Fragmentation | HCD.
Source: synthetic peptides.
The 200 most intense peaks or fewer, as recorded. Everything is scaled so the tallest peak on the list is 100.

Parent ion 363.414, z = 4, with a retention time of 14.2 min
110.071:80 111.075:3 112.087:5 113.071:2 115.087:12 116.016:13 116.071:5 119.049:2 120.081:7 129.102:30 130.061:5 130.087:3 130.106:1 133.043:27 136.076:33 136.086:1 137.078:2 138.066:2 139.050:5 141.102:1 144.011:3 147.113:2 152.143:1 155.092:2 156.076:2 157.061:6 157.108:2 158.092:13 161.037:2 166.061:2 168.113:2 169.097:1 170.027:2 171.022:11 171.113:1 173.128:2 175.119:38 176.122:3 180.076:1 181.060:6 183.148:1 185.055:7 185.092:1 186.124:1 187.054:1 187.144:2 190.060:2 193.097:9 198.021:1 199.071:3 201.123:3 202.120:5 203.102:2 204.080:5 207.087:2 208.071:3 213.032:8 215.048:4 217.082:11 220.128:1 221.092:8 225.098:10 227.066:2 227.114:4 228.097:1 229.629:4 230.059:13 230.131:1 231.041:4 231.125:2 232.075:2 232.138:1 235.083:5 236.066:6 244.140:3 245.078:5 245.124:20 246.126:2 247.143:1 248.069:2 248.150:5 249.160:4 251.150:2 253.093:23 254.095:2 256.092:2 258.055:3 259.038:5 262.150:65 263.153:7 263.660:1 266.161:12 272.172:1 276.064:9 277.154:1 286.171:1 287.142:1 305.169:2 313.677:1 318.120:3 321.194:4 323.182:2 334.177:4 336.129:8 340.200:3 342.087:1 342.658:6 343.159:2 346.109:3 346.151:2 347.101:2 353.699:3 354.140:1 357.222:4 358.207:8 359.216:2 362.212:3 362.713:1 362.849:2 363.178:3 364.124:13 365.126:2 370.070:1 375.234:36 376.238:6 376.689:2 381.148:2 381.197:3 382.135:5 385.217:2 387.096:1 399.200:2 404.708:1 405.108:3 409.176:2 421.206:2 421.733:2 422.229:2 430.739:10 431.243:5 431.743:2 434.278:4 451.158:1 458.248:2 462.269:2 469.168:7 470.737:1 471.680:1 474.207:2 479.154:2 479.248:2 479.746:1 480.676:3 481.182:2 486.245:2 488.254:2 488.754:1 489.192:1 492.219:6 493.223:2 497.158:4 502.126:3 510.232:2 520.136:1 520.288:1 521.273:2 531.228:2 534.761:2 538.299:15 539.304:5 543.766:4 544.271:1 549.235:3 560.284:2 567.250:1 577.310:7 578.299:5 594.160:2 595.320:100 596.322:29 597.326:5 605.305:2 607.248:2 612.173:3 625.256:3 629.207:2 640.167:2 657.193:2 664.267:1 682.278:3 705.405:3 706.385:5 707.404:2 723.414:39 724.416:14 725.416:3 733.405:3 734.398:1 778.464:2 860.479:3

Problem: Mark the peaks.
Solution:
175.119 y1 +R
262.150 y2 +S
375.234 y3 +L
538.299 y4 +Y
595.320 y5 +G
723.414 y6 +K
860.479 y7 +H
430.739 y7++
488.254 y8++ +D
232.075 b2 +AC[Carbamidomethyl]
347.101 b3 +D
157.108 y1-H2O
158.092 y1-NH3
244.140 y2-H2O
245.124 y2-NH3
357.222 y3-H2O
358.207 y3-NH3
520.288 y4-H2O
521.273 y4-NH3
577.310 y5-H2O
578.299 y5-NH3
705.405 y6-H2O
706.385 y6-NH3
353.699 y6-NH3++
421.733 y7-H2O++
422.229 y7-NH3++
479.248 y8-H2O++
543.766 y9-H2O++
204.080 a2
173.128 internal-LS-CO
186.124 internal-KG
193.097 internal-GY-CO
201.123 internal-LS
217.082 internal-DE-CO
221.092 internal-GY
225.098 internal-DH-CO
227.066 internal-DE-H2O
245.078 internal-DE
248.069 internal-C[Carbamidomethyl]D-CO
249.160 internal-YL-CO
253.093 internal-DH
266.161 internal-HK
276.064 internal-C[Carbamidomethyl]D
277.154 internal-YL
323.182 internal-HKG
334.177 internal-GYL
364.124 internal-EDH-H2O
382.135 internal-EDH
387.096 internal-C[Carbamidomethyl]DE-H2O
405.108 internal-C[Carbamidomethyl]DE
421.206 internal-GYLS
462.269 internal-KGYL
486.245 internal-HKGY
497.158 internal-DEDH
510.232 internal-EDHK
520.136 internal-C[Carbamidomethyl]DED
110.071 immonium H
112.087 immonium R-NH3
133.043 immonium C(cam)
136.076 immonium Y
111.075 immonium H isotope
137.078 immonium Y isotope
176.122 y1 isotope
246.126 y2-NH3 isotope
254.095 internal-DH isotope
263.153 y2 isotope
365.126 internal-EDH-H2O isotope
376.238 y3 isotope
431.243 y7++ isotope
431.743 y7++ 2nd isotope
479.746 y8-H2O++ isotope
488.754 y8++ isotope
539.304 y4 isotope
544.271 y9-H2O++ isotope
596.322 y5 isotope
597.326 y5 2nd isotope
724.416 y6 isotope
725.416 y6 2nd isotope

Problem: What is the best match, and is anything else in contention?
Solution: {"AC[Carbamidomethyl]DEDHKGYLSR": "very strong"}